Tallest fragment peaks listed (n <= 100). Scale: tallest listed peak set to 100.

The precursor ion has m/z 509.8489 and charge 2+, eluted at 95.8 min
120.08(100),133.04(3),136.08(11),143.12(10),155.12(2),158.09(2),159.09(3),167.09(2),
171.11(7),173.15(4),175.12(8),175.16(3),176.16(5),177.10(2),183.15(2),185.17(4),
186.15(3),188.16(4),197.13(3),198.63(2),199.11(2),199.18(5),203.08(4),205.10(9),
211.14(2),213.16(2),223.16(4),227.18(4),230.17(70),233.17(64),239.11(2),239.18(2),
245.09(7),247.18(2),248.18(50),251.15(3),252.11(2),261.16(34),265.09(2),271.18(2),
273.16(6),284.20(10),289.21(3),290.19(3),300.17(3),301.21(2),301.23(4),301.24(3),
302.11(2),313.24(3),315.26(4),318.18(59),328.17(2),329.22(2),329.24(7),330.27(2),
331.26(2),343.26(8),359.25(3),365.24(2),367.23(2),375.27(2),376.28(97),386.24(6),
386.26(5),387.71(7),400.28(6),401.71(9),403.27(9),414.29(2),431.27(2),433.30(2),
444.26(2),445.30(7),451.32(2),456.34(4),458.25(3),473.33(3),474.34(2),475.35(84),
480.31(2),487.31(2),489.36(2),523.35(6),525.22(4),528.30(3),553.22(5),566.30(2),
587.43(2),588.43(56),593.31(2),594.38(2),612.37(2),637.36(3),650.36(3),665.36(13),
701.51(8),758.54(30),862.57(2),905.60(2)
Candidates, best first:
#1 LFGLLVK[+229.1629], probability 99%
Modified residues: a TMT 6/10/11-plex tag on K7; Molecular formula: C48[13C]4H88N9[15N]O10; Calculated mass: 1017.6789 Da; Precursor error: +4.2 ppm; Intensity explained: 69%; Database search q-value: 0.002; Neutral mass: 1017.683 Da
Ion assignments:
y1: 376.28
y2: 475.35
y3: 588.43
y4: 701.51
y5: 758.54
y6: 905.60
b2: 261.16
b3: 318.18
b4: 431.27
y1-NH3: 359.25
b3-H2O: 300.17
a2: 233.17
a3: 290.19
a4: 403.27
int(GL-CO): 143.12
int(GL): 171.11
int(FG-CO): 177.10
int(LV-CO): 185.17
int(LL-CO): 199.18
int(FG): 205.10
int(LV): 213.16
int(LL): 227.18
int(GLL): 284.20
Imm-F: 120.08
cleaved tag: 230.17

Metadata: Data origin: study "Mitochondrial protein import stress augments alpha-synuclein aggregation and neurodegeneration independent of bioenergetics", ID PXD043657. Origin (species): Mus musculus. Sample conditions: material: spinal cord, Triton X-100 insoluble fraction; extract: 0.5% Triton X-100 insoluble fraction. The digest was prepared with trypsin. The spectra were recorded on Orbitrap Fusion Lumos.